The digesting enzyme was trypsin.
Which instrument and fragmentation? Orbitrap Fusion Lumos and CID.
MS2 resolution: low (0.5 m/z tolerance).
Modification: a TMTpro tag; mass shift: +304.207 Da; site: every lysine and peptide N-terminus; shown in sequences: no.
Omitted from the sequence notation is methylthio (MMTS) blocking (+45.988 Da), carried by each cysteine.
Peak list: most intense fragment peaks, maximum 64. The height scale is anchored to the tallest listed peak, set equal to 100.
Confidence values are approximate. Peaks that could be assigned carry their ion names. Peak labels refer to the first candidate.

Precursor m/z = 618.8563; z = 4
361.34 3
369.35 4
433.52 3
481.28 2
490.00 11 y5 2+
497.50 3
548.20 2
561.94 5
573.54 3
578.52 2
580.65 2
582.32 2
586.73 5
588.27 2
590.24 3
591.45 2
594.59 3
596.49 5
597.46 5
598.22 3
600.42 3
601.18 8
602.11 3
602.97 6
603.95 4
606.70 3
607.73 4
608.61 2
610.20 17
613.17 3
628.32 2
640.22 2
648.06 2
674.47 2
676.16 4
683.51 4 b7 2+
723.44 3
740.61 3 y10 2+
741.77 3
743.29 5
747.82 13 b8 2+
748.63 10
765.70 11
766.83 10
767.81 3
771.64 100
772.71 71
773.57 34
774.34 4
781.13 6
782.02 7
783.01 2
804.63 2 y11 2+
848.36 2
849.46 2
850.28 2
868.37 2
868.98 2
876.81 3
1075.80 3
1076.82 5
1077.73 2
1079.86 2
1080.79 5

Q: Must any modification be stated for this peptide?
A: No reportable modification.

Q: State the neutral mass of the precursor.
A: Computed: 2471.396 Da. Method: (m/z − 1.00728) × 4.

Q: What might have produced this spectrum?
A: KQQEATAEQENKR (confident, 99%)

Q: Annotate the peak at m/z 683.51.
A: m/z 683.51 corresponds to b7 2+, i.e. the first 7 residues (KQQEATA), charge 2+.

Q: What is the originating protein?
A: Trichoplein keratin filament-binding protein (TCHP, Q9BT92), residues 174 to 186.